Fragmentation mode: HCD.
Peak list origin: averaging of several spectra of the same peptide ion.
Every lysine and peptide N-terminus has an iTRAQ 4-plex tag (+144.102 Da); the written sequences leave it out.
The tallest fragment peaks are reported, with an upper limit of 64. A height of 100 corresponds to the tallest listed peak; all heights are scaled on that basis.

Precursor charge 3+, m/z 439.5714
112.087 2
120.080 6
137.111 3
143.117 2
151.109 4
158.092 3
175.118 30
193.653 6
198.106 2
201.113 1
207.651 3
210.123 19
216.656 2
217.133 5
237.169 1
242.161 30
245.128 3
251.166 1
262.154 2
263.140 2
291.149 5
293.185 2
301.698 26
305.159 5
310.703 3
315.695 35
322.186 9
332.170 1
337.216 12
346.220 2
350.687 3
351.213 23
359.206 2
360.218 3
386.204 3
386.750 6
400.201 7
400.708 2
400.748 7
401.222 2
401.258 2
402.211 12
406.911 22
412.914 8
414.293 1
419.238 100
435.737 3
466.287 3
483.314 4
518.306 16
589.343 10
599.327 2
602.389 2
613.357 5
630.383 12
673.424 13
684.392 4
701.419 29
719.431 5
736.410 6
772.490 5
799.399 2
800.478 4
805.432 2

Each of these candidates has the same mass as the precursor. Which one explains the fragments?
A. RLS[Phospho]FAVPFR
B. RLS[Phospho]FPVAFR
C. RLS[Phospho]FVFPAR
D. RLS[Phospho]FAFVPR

Answer: A
The counts of b and y ions that match are 13 for A, 8 for B, 7 for C and 10 for D.

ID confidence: confident, 99%
Marked peaks: y3 = 419.238, b4-H3PO4²⁺ = 315.695, b3-H3PO4²⁺ = 242.161, y1 = 175.118, b5-H3PO4 = 701.419, b5-H3PO4²⁺ = 351.213, prec-H3PO4³⁺ = 406.911, y3²⁺ = 210.123, y4 = 518.306, y3-NH3 = 402.211, b4-H3PO4 = 630.383, y5 = 589.343, y2 = 322.186, b5²⁺ = 400.201, b6-H3PO4²⁺ = 400.748, y6 = 736.410, imm(F) = 120.080, int. PF-CO = 217.133, b3²⁺ = 291.149, y2-NH3 = 305.159, b1²⁺ = 151.109, b3-H3PO4 = 483.314, int. PF = 245.128, y1-NH3 = 158.092, b2²⁺ = 207.651, b5²⁺ isotope = 400.708, y3-H2O = 401.222, b5 = 799.399, y7-H3PO4 = 805.432, imm(R-NH3) = 112.087, b2 = 414.293